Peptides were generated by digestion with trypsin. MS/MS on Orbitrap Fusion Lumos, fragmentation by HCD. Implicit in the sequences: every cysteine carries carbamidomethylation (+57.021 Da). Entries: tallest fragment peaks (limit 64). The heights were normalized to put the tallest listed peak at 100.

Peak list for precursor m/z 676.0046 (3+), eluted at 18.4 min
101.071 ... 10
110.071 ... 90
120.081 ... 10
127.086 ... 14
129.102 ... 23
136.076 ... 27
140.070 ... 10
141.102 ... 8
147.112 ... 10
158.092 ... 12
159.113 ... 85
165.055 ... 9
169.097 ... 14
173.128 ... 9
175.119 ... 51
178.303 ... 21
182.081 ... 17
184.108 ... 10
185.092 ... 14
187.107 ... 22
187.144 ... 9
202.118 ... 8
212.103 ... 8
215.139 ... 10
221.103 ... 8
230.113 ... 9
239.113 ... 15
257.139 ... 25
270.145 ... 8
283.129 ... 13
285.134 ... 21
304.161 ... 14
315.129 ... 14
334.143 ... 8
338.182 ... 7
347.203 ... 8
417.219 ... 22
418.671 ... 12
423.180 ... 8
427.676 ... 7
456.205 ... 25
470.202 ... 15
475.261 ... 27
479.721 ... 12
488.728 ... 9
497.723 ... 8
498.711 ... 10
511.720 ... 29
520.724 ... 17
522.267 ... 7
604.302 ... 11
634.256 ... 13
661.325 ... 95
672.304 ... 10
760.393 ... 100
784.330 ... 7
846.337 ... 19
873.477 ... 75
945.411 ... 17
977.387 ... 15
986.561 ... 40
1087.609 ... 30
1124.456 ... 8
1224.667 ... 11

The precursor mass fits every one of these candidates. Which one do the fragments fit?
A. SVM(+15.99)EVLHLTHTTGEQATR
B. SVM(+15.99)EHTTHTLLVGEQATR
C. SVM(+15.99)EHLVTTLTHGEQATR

(B)
Matching the b and y ions to the spectrum gives 7 for A, 14 for B and 7 for C.

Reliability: 99%
Fragment ions: 760.393 y7, 661.325 y6, 110.071 immonium H, 159.113 a2, 873.477 y8, 175.119 y1, 986.561 y9, 1087.609 y10, 511.720 b9-H2O++, 475.261 y4, 187.107 b2, 520.724 b9++, 239.113 int. HT, 470.202 b8++, 315.129 int. GEQ, 169.097 b2-H2O, 158.092 y1-NH3, 604.302 y5, 1224.667 y11, 215.139 int. TL, 101.071 immonium Q, 187.144 int. TL-CO, 334.143 b3, 221.103 int. HT-H2O, 270.145 b3-CH4SO, 347.203 y3, 784.330 b7-H2O